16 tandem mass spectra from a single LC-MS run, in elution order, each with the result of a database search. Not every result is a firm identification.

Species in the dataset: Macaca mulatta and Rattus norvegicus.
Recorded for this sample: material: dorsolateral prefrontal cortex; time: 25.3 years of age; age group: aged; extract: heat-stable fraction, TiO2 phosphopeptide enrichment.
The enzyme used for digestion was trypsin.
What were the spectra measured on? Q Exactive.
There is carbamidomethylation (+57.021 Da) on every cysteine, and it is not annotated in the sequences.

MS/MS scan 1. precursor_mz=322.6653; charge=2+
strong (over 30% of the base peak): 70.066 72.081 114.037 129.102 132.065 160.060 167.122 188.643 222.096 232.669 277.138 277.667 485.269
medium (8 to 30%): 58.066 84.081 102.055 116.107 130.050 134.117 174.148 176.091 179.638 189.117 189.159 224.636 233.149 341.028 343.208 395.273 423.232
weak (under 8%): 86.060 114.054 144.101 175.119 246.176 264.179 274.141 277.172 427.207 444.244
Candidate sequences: not identified

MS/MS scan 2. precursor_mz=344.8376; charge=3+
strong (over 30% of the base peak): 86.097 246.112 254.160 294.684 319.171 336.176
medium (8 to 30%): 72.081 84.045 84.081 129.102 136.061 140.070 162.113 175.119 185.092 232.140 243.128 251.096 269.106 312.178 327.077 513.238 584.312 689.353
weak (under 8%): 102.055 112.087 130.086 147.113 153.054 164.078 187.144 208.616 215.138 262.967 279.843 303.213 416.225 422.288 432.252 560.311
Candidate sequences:
* RPPVS[+79.9663]PSGR: high, 95%
Matched intensity: 26%
Bonds covered: 5 of 8
Order taken from the database: R1-P2, P3-S5
Peak annotations: immonium V (72.081); immonium R-NH3 (112.087); y1 (175.119); y4++ (208.616); y2 (232.140); y5-H3PO4++ (243.128); b2 (254.160); prec-H3PO4+++ (312.178); y3 (319.171); y4 (416.225); y6-H3PO4 (584.312)

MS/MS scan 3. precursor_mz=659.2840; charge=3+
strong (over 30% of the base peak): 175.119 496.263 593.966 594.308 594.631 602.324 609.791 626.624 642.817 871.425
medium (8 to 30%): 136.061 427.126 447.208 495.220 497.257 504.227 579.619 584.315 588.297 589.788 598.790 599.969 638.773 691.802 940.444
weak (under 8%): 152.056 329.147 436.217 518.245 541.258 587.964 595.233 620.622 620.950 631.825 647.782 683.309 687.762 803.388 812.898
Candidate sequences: unknown

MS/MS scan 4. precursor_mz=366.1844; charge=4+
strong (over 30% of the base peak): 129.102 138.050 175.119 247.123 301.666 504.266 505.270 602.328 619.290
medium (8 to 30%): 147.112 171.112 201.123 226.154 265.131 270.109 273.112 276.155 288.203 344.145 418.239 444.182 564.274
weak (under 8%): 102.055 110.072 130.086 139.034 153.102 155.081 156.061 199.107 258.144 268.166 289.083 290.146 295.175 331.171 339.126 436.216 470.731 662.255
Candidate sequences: not identified

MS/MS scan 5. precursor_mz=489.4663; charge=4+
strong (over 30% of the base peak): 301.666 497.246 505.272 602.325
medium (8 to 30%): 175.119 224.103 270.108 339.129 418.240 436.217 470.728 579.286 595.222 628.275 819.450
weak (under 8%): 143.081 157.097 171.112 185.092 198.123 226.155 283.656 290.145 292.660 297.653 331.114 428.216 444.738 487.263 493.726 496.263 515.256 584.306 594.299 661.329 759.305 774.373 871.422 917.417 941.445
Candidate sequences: unassigned

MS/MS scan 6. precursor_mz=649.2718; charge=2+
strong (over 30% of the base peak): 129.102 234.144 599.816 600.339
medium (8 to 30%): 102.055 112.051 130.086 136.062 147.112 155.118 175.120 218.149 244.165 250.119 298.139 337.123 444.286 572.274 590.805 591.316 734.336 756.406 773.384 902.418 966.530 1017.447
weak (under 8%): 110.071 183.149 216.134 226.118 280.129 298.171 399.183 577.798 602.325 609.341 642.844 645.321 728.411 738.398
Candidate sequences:
* S[+79.9663]LDEGASQDAPK: high, 90%
Matched intensity: 35%
Bonds covered: 6 of 11
Order taken from the database: S1-L2, G5-A6, S7-A10
Peak annotations: immonium E (102.055); y1-H2O (129.102); y1-NH3 (130.086); y1 (147.112); y2 (244.165); b3-H3PO4 (298.139); y6 (645.321); y8 (773.384); y9 (902.418); y10 (1017.447)

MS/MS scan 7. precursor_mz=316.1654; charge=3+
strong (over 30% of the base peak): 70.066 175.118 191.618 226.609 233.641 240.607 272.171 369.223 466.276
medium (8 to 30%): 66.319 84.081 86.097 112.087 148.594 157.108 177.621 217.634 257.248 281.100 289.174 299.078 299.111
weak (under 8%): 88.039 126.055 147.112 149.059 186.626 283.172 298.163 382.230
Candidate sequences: not identified

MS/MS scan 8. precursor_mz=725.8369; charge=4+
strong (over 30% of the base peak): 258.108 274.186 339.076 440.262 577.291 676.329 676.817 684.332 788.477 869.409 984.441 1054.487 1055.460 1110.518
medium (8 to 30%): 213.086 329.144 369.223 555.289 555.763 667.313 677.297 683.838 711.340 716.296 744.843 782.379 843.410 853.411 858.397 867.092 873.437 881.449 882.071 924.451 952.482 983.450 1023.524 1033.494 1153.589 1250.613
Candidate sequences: no peptide assigned

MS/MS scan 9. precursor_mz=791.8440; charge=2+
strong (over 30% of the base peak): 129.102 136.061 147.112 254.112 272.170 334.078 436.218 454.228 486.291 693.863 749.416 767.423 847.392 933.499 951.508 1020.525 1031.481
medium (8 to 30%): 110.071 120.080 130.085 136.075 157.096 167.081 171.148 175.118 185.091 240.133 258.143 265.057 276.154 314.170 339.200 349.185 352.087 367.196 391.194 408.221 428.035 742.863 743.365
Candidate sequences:
* S[+79.9663]PSLSPSPPS[+79.9663]PIEK: moderate, 70%
* S[+79.9663]PSLSPS[+79.9663]PPSPIEK: very low, 10%
* SPS[+79.9663]LSPSPPS[+79.9663]PIEK: very low, 10%
Peak annotations (best match): y1-H2O (129.102); y1-NH3 (130.085); y1 (147.112); internal PS-CO (157.096); b2-H3PO4 (167.081); internal PS (185.091); b3-H3PO4 (254.112); y2-H2O (258.143); b2 (265.057); y2 (276.154); b3-H2O (334.078); b3 (352.087); b4-H3PO4 (367.196); b5-H3PO4 (454.228); y4 (486.291); y7-H3PO4 (749.416); y7 (847.392); y9-H3PO4 (933.499); y10-H3PO4 (1020.525); y9 (1031.481)

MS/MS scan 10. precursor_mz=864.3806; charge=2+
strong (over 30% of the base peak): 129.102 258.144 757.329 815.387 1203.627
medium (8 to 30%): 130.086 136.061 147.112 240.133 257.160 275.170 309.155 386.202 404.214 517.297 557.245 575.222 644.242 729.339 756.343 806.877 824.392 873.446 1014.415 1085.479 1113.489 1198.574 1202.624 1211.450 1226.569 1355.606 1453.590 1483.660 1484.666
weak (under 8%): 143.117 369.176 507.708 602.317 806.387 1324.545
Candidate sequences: unknown

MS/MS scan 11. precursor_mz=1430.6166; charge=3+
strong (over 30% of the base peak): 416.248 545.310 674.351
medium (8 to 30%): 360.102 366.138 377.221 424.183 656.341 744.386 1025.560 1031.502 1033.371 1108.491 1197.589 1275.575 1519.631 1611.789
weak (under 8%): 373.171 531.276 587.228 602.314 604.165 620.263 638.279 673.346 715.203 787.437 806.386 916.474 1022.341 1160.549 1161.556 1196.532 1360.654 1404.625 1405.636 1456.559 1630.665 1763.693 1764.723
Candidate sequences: none found

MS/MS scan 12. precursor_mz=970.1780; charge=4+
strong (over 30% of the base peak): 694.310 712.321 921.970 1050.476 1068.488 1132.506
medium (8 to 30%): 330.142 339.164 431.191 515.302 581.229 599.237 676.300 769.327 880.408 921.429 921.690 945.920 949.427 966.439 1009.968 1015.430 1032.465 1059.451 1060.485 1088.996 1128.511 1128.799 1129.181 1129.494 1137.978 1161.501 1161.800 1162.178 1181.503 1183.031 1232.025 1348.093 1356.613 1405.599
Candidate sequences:
* GEHSSTLPASTPSYTSGTSPTSLSSLEEDSDSS[+79.9663]PSRR: low, 55%
* GEHSSTLPASTPSYTSGTSPTSLSSLEEDSDS[+79.9663]SPSRR: very low, 15%
* none of these: very low, 30%
Peak annotations (best match): y4 (515.302); b6-H2O (581.229); b6 (599.237); b7-H2O (694.310); b7 (712.321); y6 (769.327); b9 (880.408); b10-H2O (949.427); y18-H3PO4++ (966.439); y19-H3PO4++ (1009.968); y18++ (1015.430); b11-H2O (1050.476); y20-H3PO4++ (1060.485); b11 (1068.488); y21-H3PO4++ (1088.996); y22-H3PO4++ (1132.506); y21++ (1137.978); y22++ (1181.503); y23-H3PO4++ (1183.031); y23++ (1232.025); y26-H3PO4++ (1356.613); y26++ (1405.599)

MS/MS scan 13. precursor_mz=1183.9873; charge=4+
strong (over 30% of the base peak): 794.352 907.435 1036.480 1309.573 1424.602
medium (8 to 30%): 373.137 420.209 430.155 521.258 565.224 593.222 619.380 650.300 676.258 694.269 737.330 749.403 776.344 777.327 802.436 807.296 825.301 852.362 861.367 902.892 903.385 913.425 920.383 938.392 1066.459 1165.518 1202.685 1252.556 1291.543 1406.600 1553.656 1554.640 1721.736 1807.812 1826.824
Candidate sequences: unknown

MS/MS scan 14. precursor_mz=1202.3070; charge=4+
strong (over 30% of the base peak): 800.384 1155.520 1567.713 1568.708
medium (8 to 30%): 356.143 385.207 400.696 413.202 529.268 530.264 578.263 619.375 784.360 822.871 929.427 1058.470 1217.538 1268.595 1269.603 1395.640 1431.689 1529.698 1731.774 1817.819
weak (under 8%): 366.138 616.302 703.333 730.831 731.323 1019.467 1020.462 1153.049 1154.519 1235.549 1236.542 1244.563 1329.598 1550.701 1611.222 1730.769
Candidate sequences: no confident match

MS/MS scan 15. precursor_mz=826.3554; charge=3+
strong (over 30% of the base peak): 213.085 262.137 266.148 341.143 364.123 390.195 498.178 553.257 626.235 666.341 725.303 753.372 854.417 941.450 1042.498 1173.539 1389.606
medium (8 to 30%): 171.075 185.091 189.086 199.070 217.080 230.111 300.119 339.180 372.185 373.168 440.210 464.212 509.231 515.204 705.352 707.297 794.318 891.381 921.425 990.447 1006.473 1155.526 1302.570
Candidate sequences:
* [-17.0265]-QSSPDQVS[+79.9663]PVSEMTSTSLYQDK: very high, 99%
Matched intensity: 85%
Bonds covered: 15 of 21
Order taken from the database: Q1-S2, S3-D5, S8-V10, D21-K22
Peak annotations: a2 (171.075); internal SP (185.091); internal TS (189.086); b2 (199.070); internal PD (213.085); internal SE (217.080); y2 (262.137); internal SPD (300.119); internal PDQ (341.143); internal VS[+79.9663]P (364.123); y3-H2O (372.185); y3-NH3 (373.168); y3 (390.195); internal PDQV (440.210); b5 (498.178); y4 (553.257); b6 (626.235); y5 (666.341); b7-H2O (707.297); b7 (725.303); y6 (753.372); b8-H3PO4 (794.318); y7 (854.417); b9-H3PO4 (891.381); y8 (941.450); y9 (1042.498); y10-H2O (1155.526); y10 (1173.539); y11 (1302.570); y12 (1389.606)

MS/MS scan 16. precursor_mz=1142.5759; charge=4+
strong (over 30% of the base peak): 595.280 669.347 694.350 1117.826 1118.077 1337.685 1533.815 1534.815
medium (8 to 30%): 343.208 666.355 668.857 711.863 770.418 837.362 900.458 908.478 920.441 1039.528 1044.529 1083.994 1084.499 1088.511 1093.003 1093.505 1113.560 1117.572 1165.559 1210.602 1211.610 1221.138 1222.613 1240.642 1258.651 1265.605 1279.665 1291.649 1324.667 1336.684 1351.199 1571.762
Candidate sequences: none found